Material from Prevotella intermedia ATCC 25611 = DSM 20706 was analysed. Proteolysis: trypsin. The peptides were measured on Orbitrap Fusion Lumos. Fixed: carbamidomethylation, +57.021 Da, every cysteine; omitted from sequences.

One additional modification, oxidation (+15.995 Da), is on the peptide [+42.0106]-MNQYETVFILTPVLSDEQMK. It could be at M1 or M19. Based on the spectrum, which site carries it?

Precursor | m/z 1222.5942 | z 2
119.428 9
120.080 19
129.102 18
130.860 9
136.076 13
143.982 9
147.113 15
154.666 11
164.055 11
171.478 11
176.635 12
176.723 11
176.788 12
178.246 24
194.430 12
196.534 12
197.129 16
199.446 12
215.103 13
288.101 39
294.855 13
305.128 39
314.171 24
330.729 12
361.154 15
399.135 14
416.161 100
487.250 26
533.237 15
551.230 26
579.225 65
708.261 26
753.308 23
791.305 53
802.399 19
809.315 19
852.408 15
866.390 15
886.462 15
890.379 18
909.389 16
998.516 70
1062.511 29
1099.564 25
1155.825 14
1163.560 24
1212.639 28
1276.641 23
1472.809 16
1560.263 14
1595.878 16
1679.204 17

Agreement with b2 at 288.101, b3 at 416.161 and b4 at 579.225 is found for M19 but not for M1. The site is M19, and the peptide is written [+42.0106]-MNQYETVFILTPVLSDEQM[+15.9949]K.

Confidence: 99%
Marked peaks: F immonium at 120.080, y1-H2O at 129.102, Y immonium at 136.076, y1 at 147.113, int(PV) at 197.129, b2 at 288.101, b3-NH3 at 399.135, b3 at 416.161, y4-CH4SO at 487.250, y4-H2O at 533.237, a4 at 551.230, b4 at 579.225, b5 at 708.261, y6 at 753.308, b6-H2O at 791.305, y7-CH4SO at 802.399, b6 at 809.315, y7 at 866.390, b7-H2O at 890.379, y9-CH4SO at 998.516, y9 at 1062.511, y10-CH4SO at 1099.564, y10 at 1163.560, y11-CH4SO at 1212.639, y11 at 1276.641